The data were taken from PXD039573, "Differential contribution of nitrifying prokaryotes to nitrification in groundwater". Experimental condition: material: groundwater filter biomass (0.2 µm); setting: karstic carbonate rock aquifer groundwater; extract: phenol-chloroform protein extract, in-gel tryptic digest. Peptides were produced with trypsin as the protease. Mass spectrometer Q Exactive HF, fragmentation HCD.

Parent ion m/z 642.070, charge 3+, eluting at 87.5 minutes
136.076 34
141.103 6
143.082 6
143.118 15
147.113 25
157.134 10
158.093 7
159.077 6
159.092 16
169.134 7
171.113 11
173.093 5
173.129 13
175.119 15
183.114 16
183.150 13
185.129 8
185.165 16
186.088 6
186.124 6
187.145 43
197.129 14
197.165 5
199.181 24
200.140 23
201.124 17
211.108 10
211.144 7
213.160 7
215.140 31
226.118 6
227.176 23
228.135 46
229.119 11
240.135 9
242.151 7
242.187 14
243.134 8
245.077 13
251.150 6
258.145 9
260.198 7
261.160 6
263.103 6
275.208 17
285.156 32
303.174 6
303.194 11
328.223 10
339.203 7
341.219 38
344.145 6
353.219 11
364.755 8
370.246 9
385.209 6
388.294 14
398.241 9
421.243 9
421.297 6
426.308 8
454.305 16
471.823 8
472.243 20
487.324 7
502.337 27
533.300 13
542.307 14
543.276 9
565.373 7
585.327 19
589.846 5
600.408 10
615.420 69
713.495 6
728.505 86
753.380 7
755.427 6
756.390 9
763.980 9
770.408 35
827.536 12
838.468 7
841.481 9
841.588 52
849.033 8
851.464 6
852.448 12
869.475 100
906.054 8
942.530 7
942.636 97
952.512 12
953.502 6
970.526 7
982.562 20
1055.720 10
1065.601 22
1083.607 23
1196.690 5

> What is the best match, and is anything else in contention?
INGIKEDVITILLNLKK, probability 0.99

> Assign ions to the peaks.
143.118 int. GI-CO, 147.113 y1, 171.113 int. GI, 185.165 int. VI-CO, 187.145 int. IT-CO, 197.129 int. IT-H2O, 199.181 int. IL-CO, 200.140 a2, 211.108 b2-NH3, 213.160 int. VI, 215.140 int. IT, 227.176 int. IL, 228.135 b2, 240.135 int. KE-H2O, 242.187 int. IK, 245.077 int. ED, 258.145 int. KE, 275.208 y2, 285.156 b3, 328.223 int. ITI, 341.219 int. LLN, 344.145 int. EDV, 364.755 y6^2, 370.246 a4, 388.294 y3, 398.241 b4, 421.297 y7^2, 454.305 int. ILLN, 471.823 y8^2, 472.243 int. KEDV, 502.337 y4, 533.300 b10-H2O^2, 542.307 b10^2, 589.846 b11-H2O^2, 615.420 y5, 728.505 y6, 753.380 b7-NH3, 763.980 y13^2, 770.408 b7, 841.481 a8, 841.588 y7, 849.033 y15^2, 851.464 b8-H2O, 852.448 b8-NH3, 869.475 b8, 906.054 y16^2, 942.636 y8, 982.562 b9, 1055.720 y9, 1065.601 b10-H2O, 1083.607 b10, 1196.690 b11

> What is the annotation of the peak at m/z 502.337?
The peak at m/z 502.337 belongs to y4, i.e. the last 4 residues (NLKK), charge 1+.

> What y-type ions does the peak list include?
y1, y2, y3, y4, y5, y6, y7, y8, y9, y13, y15 and y16.

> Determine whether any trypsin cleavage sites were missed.
Missed after K5 and K16; count 2.

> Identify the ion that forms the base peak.
The ion b8 gives the peak at m/z 869.475; it corresponds to the first 8 residues (INGIKEDV), charge 1+.